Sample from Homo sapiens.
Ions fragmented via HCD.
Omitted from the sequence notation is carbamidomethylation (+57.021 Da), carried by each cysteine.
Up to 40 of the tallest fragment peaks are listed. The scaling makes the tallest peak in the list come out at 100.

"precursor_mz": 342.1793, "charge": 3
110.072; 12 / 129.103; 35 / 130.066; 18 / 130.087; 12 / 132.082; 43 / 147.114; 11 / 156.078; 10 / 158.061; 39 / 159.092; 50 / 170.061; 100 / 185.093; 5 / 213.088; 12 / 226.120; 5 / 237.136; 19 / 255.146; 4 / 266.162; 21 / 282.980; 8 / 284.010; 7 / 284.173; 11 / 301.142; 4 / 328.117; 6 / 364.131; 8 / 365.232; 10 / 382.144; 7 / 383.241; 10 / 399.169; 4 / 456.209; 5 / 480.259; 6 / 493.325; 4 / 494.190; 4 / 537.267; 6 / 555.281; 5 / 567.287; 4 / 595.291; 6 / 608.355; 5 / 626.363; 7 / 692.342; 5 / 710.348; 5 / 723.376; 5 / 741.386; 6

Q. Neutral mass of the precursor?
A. It is 1023.516 Da, since (m/z − 1.00728) × 3 gives that value.

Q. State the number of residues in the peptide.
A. Residues: 8.

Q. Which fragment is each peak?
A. 147.114 is y1 +K | 284.173 is y2 +H | 383.241 is y3 +V | 626.363 is y5 +DK | 741.386 is y6 +D | 399.169 is b3 +WPD | 129.103 is y1-H2O | 130.087 is y1-NH3 | 266.162 is y2-H2O | 365.232 is y3-H2O | 493.325 is y4-H2O | 608.355 is y5-H2O | 723.376 is y6-H2O | 328.117 is internal PDD | 456.209 is internal PDDK | 480.259 is internal DKVH | 555.281 is internal PDDKV | 692.342 is internal PDDKVH | 110.072 is imm H | 159.092 is imm W

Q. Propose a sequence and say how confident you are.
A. {"WPDDKVHK": 0.99}